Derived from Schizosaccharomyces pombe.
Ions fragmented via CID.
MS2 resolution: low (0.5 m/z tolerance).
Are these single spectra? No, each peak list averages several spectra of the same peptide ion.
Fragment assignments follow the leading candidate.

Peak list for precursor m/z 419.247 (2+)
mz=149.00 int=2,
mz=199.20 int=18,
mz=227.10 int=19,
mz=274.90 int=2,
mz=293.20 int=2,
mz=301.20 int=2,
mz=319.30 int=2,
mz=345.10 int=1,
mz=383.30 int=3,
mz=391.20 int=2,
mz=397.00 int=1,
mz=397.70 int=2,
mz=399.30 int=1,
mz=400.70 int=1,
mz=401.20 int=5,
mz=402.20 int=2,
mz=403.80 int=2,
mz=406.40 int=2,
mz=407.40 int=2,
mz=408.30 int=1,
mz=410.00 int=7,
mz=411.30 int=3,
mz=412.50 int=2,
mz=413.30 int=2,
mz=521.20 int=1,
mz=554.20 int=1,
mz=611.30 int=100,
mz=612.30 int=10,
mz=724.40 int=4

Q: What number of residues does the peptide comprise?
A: Peptide length = 7 residues.

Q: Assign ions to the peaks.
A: y3 +FPK = 391.20 | y5 +GY = 611.30 | y6 +L = 724.40 | b2 +LL = 227.10 | a2 = 199.20 | y5 13C = 612.30

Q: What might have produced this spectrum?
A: LLGYFPK
Match confidence: 98%
Other possibilities: n/a

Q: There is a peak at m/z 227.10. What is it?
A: Peak m/z 227.10 -> b2: the first 2 residues (LL), charge 1+.

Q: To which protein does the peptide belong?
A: Siroheme biosynthesis protein met8 (met8, O14172), residues 218 to 224.